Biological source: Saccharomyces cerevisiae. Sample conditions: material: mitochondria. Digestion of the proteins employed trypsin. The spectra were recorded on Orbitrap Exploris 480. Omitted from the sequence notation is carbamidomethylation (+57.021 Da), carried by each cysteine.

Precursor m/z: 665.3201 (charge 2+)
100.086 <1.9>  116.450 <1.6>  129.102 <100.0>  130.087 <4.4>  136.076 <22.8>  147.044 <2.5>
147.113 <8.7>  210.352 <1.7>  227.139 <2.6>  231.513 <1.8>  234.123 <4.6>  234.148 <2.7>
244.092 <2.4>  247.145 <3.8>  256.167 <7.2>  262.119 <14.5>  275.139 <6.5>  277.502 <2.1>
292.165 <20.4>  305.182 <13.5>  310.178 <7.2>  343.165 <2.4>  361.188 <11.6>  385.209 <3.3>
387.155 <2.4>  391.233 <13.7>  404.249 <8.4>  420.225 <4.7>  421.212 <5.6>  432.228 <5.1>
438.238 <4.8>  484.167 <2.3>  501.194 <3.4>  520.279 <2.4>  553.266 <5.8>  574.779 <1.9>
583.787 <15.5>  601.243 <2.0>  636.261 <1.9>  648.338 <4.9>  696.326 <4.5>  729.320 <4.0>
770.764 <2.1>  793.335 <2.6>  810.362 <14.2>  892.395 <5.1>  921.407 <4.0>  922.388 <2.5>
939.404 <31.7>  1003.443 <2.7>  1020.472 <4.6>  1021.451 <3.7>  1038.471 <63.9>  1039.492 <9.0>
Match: YKVENE[+14.0157]DQYK
ID confidence: high
Not ruled out: nothing close
Elemental formula: C59H88N14O21; Calculated mass: 1328.6248 Da; Precursor error: +0.6 ppm; Bond coverage: 9 of 9; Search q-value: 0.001; Protein: Cytochrome c oxidase subunit 6, mitochondrial (COX6, P00427); Protein positions: 113-122; Organism: Saccharomyces cerevisiae; Measured neutral mass: 1328.626 Da; Order not shown by the fragments: none
Peak assignments:
ion	m/z
y1+	147.113
y2+	310.178
y3+	438.238
y4+	553.266
y5+	696.326
y6+	810.362
y7+	939.404
y8+	1038.471
y9++	583.787
b2+	292.165
b3+	391.233
b4+	520.279
b7+	892.395
b8+	1020.472
y1-H2O+	129.102
y1-NH3+	130.087
y3-H2O+	420.225
y3-NH3+	421.212
y6-NH3+	793.335
y7-H2O+	921.407
y7-NH3+	922.388
y8-NH3+	1021.451
y9-H2O++	574.779
b2-NH3+	275.139
b8-NH3+	1003.443
internal EN	244.092
internal NE[+14.0157]DQ	501.194
immonium Y	136.076